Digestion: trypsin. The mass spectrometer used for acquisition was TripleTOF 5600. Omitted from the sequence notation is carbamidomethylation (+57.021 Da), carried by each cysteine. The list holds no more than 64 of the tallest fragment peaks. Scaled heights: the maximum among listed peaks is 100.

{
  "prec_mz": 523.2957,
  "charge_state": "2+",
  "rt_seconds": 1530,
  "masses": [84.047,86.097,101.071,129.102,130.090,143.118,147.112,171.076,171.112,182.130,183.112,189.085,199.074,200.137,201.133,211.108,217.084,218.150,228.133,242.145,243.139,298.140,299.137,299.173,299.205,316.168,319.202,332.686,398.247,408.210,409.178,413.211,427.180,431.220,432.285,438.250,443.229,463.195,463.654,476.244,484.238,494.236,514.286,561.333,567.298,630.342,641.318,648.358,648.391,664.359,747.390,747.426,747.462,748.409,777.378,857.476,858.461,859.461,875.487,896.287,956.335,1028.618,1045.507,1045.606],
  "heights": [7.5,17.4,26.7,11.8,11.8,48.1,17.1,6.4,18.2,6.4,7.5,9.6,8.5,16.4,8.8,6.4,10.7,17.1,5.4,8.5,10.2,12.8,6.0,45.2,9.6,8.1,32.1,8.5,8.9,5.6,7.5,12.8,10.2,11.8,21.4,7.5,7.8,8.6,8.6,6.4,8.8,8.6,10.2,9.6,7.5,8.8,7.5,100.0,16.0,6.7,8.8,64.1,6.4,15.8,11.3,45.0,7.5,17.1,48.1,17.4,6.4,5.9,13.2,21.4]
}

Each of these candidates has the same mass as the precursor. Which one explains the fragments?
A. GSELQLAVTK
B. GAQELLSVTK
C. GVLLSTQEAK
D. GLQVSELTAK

Result: D, GLQVSELTAK.

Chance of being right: 99%
Peak assignments:
y1+	147.112
y2+	218.150
y3+	319.202
y4+	432.285
y5+	561.333
y6+	648.358
y7+	747.426
y8+	875.487
y8++	438.250
b2+	171.112
b3+	299.173
b4+	398.247
y1-H2O+	129.102
y6-H2O+	630.342
y6-NH3++	316.168
y8-H2O+	857.476
y8-NH3+	858.461
a2+	143.118
parent-H2O++	514.286
int. SE-H2O	199.074
int. SE	217.084
immonium L/I	86.097
immonium Q	101.071